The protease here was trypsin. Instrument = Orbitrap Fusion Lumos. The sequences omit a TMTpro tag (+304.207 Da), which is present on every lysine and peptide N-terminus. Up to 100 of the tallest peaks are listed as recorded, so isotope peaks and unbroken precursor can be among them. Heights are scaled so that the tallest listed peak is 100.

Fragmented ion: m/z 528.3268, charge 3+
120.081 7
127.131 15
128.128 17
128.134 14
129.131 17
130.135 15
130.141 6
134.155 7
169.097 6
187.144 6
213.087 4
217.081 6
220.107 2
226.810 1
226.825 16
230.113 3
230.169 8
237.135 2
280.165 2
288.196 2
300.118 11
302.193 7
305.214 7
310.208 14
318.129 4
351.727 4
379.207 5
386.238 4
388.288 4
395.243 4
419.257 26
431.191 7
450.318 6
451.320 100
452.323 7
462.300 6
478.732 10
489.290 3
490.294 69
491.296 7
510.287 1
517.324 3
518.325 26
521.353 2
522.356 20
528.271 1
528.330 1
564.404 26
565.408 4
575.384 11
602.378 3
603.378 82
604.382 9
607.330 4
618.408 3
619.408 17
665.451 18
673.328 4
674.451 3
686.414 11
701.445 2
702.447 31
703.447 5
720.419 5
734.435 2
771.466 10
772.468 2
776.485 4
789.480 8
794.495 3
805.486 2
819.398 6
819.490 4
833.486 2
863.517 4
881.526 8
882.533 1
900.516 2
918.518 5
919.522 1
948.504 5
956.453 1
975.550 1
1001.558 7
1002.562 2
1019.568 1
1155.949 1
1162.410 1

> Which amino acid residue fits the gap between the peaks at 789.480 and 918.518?
The two peaks differ by 129.038; this matches glutamate (E), residue mass 129.043.

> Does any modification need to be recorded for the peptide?
No modifications to list.

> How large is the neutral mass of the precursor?
M = (m/z − 1.00728) × 3 = 1581.959 Da.

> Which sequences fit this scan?
NALVSETIK - almost certain

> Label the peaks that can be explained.
m/z 127.131: tag reporter
m/z 128.128: tag reporter
m/z 128.134: tag reporter
m/z 129.131: tag reporter
m/z 130.135: tag reporter
m/z 130.141: tag reporter
m/z 134.155: tag reporter
m/z 217.081: internal SE
m/z 300.118: internal SET-H2O
m/z 305.214: tag ion
m/z 318.129: internal SET
m/z 419.257: b1
m/z 451.320: y1
m/z 452.323: y1 M+1
m/z 462.300: a2
m/z 490.294: b2
m/z 491.296: b2 M+1
m/z 528.330: precursor^3+
m/z 564.404: y2
m/z 565.408: y2 M+1
m/z 575.384: a3
m/z 603.378: b3
m/z 604.382: b3 M+1
m/z 665.451: y3
m/z 674.451: a4
m/z 702.447: b4
m/z 703.447: b4 M+1
m/z 771.466: b5-H2O
m/z 772.468: b5-H2O M+1
m/z 776.485: y4-H2O
m/z 789.480: b5
m/z 794.495: y4
m/z 863.517: y5-H2O
m/z 881.526: y5
m/z 882.533: y5 M+1
m/z 900.516: b6-H2O
m/z 918.518: b6
m/z 919.522: b6 M+1
m/z 1001.558: b7-H2O
m/z 1002.562: b7-H2O M+1
m/z 1019.568: b7

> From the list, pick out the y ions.
y1, y2, y3, y4 and y5.